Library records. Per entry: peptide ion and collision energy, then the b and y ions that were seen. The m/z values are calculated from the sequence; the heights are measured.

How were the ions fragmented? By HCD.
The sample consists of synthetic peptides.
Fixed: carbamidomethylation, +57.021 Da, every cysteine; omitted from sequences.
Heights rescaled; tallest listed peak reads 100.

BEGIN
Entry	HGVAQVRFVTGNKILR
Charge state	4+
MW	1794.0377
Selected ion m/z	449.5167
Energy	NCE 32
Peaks
• 175.119,36 [y1]
• 195.088,27 [b2]
• 201.147,4 [y3 2+]
• 265.195,12 [y4 2+]
• 288.203,82 [y2]
• 294.156,14 [b3]
• 322.216,6 [y5 2+]
• 350.727,4 [y6 2+]
• 365.193,9 [b4]
• 374.714,12 [b7 2+]
• 401.287,100 [y3]
• 448.248,27 [b8 2+]
• 450.785,1 [y8 2+]
• 477.625,3 [y12 3+]
• 493.252,8 [b5]
• 497.783,34 [b9 2+]
• 501.304,8 [y13 3+]
• 503.288,10 [b14 3+]
• 524.319,4 [y9 2+]
• 529.382,23 [y4]
• 534.326,8 [y14 3+]
• 540.983,3 [b15 3+]
• 548.307,27 [b10 2+]
• 553.334,23 [y15 3+]
• 576.817,35 [b11 2+]
• 592.320,3 [b6]
• 602.370,4 [y10 2+]
• 633.839,27 [b12 2+]
• 643.425,6 [y5]
• 651.904,5 [y11 2+]
• 697.886,8 [b13 2+]
• 700.446,8 [y6]
• 715.933,9 [y12 2+]
• 751.452,26 [y13 2+]
• 801.494,5 [y7]
END

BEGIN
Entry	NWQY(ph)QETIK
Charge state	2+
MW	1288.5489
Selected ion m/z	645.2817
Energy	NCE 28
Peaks
• 147.113,24 [y1]
• 260.197,7 [y2]
• 301.130,35 [b2]
• 361.245,12 [y3]
• 429.188,12 [b3]
• 490.287,11 [y4]
• 495.221,7 [y7 2+]
• 588.260,52 [y8 2+]
• 618.346,12 [y5]
• 861.375,88 [y6]
• 989.434,100 [y7]
• 1175.513,17 [y8]
END

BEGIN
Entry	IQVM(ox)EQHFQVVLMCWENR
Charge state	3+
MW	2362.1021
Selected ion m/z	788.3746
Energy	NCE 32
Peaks
• 175.119,32 [y1]
• 242.150,100 [b2]
• 289.162,26 [y2]
• 341.218,8 [b3]
• 418.204,22 [y3]
• 579.274,24 [b9 2+]
• 604.284,25 [y4]
• 628.808,17 [b10 2+]
• 764.314,45 [y5]
• 809.885,17 [y12 2+]
• 895.355,59 [y6]
• 938.435,7 [y14 2+]
• 1008.439,59 [y7]
• 1029.482,10 [b8]
• 1061.487,33 [y16 2+]
• 1107.507,36 [y8]
• 1206.576,25 [y9]
• 1334.634,18 [y10]
END

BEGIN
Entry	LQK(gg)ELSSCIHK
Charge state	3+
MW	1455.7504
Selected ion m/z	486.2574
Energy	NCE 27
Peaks
• 147.113,14 [y1]
• 242.150,34 [b2]
• 242.648,1 [b3 2+]
• 279.147,4 [y4 2+]
• 284.172,21 [y2]
• 307.169,6 [b4 2+]
• 322.663,15 [y5 2+]
• 363.711,8 [b5 2+]
• 366.179,28 [y6 2+]
• 397.256,9 [y3]
• 407.227,6 [b6 2+]
• 422.721,11 [y7 2+]
• 484.288,9 [b3]
• 487.242,4 [y8 2+]
• 557.286,21 [y4]
• 608.311,100 [y9 2+]
• 613.330,26 [b4]
• 644.318,68 [y5]
• 655.830,6 [b10 2+]
• 672.340,35 [y10 2+]
• 726.414,9 [b5]
• 731.350,86 [y6]
• 813.446,3 [b6]
• 844.435,22 [y7]
• 900.479,2 [b7]
• 973.477,7 [y8]
• 1060.509,2 [b8]
END

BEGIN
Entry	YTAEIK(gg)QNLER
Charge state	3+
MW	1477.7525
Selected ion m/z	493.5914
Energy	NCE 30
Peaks
• 175.119,35 [y1]
• 265.118,32 [b2]
• 304.162,34 [y2]
• 417.246,36 [y3]
• 451.246,37 [y6 2+]
• 465.198,16 [b4]
• 507.788,43 [y7 2+]
• 531.289,60 [y4]
• 607.828,26 [y9 2+]
• 658.352,23 [y10 2+]
• 659.347,100 [y5]
• 901.485,54 [y6]
• 1014.569,18 [y7]
• 1143.612,7 [y8]
END